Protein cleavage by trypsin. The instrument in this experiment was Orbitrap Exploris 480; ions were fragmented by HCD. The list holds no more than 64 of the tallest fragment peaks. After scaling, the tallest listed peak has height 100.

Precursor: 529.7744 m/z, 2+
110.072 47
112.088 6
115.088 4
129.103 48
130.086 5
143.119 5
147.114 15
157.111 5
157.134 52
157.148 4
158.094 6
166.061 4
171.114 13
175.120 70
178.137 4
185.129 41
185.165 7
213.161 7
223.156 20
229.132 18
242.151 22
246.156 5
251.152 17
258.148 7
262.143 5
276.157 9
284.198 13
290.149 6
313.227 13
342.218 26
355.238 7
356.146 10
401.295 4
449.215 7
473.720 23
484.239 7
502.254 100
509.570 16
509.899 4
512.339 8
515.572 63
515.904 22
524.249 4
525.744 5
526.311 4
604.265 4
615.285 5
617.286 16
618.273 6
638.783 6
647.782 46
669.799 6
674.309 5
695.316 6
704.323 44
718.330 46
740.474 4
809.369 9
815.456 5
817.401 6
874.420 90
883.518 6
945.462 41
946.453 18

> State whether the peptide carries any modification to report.
None.

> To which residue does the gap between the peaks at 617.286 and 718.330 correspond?
A residue mass of 101.048, that of threonine (T), matches the observed gap of 101.044.

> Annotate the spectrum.
147.114 [y_1], 276.157 [y_2], 502.254 [y_4], 617.286 [y_5], 718.330 [y_6], 817.401 [y_7], 874.420 [y_8], 945.462 [y_9], 185.129 [b_2], 242.151 [b_3], 129.103 [y_1-18], 130.086 [y_1-17], 258.148 [y_2-18], 484.239 [y_4-18], 157.134 [a_2], 356.146 [internal PEE]

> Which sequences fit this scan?
LAGVTDPEEK
Reliability: secure, 99%

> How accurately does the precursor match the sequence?
We calculate m/z 529.7719, so the error is +4.8 ppm.

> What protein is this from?
GMP synthase [glutamine-hydrolyzing] (guaA, A0A4P6HKK7, Solidesulfovibrio carbinolicus), residues 290 to 299.